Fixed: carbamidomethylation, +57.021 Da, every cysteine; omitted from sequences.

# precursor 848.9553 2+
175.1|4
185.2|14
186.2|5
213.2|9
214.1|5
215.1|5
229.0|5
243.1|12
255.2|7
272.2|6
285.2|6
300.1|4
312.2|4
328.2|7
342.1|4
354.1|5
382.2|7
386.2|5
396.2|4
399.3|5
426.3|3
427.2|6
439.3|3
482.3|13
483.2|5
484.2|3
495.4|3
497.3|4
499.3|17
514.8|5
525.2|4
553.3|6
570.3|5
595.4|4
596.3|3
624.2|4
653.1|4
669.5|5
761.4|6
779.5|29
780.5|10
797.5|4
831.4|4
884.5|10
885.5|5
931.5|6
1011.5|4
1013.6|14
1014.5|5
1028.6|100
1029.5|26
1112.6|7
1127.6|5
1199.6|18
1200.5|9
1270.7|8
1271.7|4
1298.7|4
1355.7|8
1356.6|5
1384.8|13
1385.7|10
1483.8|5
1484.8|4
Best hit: LEVGGNVPGIFDLGPGR
How sure: almost certain, 99%
Elemental formula: C76H121N21O23 | Calculated mass: 1695.8944 Da | Precursor error: +1.0 ppm | Measured neutral mass: 1695.896 Da | Stretches of unproven order: L1-E2, G5-N6, G9-I10, F11-D12, G14-G16
Fragment annotation: 175.1: y1, 386.2: y4, 499.3: y5, 761.4: y7, 931.5: y9, 1028.6: y10, 514.8: y10++, 1127.6: y11, 1298.7: y13, 1355.7: y14, 243.1: b2, 342.1: b3, 399.3: b4, 570.3: b6, 669.5: b7, 312.2: y3-NH3, 482.3: y5-NH3, 1011.5: y10-NH3, 382.2: b4-NH3, 553.3: b6-NH3, 483.2: y5-NH3 isotope, 1029.5: y10 isotope, 1356.6: y14 isotope

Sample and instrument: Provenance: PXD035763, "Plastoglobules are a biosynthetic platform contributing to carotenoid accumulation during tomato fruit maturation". Species sampled: Solanum lycopersicum. Sample conditions: strain: Micro-Tom; material: fruit plastoglobules. Protease: trypsin. Instrument of acquisition: Orbitrap Exploris 480. The fragment scans are low resolution (about ±0.5 m/z).